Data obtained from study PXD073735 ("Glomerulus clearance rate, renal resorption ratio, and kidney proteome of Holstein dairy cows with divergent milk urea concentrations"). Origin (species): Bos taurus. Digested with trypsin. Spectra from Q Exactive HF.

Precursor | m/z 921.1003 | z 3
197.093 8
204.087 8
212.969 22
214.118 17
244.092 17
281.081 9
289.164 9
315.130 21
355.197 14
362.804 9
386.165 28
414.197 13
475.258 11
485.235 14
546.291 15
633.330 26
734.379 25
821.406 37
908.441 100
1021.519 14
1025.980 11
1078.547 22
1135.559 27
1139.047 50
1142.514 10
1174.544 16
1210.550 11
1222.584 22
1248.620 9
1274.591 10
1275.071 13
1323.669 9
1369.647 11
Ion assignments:
289.164	y2 +NR
475.258	y4 +SV
546.291	y5 +A
633.330	y6 +S
734.379	y7 +T
821.406	y8 +S
908.441	y9 +S
1021.519	y10 +I
1078.547	y11 +G
1135.559	y12 +G
1222.584	y13 +S
1323.669	y14 +T
1025.980	y21²⁺
1139.047	y23²⁺ +PE
1174.544	y24²⁺ +A
1274.591	y26²⁺ +EA
214.118	b2 +VN
414.197	b4 +EA
485.235	b5 +A
197.093	b2-NH3
244.092	int NE
315.130	int NEA
355.197	int PEK
386.165	int NEAA
Peptide: VNEAAPEKPQDDSGTSGGISSTSASVNR
Conf.: almost certain
Modified residues: none | Mass error: -0.3 ppm | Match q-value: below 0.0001 | Protein: Ubiquitin protein ligase E3 component n-recognin 4 (UBR4, A0AAA9TU63) | Precursor neutral mass: 2760.279 Da